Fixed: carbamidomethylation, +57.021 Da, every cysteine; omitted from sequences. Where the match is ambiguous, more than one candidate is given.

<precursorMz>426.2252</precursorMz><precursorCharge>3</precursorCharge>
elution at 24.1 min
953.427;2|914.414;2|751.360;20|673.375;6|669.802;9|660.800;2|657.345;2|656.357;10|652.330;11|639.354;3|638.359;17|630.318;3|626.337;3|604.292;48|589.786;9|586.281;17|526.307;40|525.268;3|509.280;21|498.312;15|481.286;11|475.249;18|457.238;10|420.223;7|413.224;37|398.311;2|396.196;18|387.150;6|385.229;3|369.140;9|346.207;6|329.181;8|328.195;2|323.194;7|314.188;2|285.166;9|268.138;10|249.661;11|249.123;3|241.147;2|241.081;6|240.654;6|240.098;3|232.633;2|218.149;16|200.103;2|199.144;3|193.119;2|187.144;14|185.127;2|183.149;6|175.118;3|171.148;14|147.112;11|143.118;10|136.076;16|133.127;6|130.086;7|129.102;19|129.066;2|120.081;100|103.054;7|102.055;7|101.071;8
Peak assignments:
| m/z | ion |
|---|---|
| 101.071 | a1 |
| 102.055 | immonium E |
| 120.081 | immonium F |
| 129.102 | y1-H2O |
| 130.086 | y1-NH3 |
| 147.112 | y1 |
| 200.103 | QA internal |
| 218.149 | y2 |
| 268.138 | b2-NH3 |
| 285.166 | b2 |
| 328.195 | y3-H2O |
| 329.181 | y3-NH3 |
| 346.207 | y3 |
| 369.140 | EEQ-H2O internal |
| 385.229 | a3 |
| 387.150 | EEQ internal |
| 396.196 | b3-NH3 |
| 413.224 | b3 |
| 420.223 | precursor-H2O^3 |
| 457.238 | y4-H2O |
| 475.249 | y4 |
| 498.312 | a4 |
| 509.280 | b4-NH3 |
| 526.307 | b4 |
| 586.281 | y5-H2O |
| 604.292 | y5 |
| 673.375 | b5 |
| 751.360 | y6 |
Candidate: QRQLFEEQAK
Estimated probability: 99%
Modified residues: none
Elemental formula: C55H89N17O18
Intensity explained: 69%
Protein: Lysine--tRNA ligase (KARS1, Q15046)
Organism: Homo sapiens
Neutral mass: 1275.654 Da
Stretches of unproven order: Q1-R2

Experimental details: Species sampled: Homo sapiens. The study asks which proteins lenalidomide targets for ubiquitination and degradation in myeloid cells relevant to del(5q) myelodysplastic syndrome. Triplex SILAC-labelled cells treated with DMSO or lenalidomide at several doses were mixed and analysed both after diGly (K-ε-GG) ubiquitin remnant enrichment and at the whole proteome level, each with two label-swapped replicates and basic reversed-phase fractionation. Recorded for this sample: extract: whole proteome; method: triplex SILAC (light/medium/heavy), basic reversed-phase fractionation, Q Exactive; silac mix: light lenalidomide 1 uM, medium lenalidomide 10 uM, heavy DMSO; fraction: 14. Protein cleavage by trypsin. Acquired with HCD fragmentation.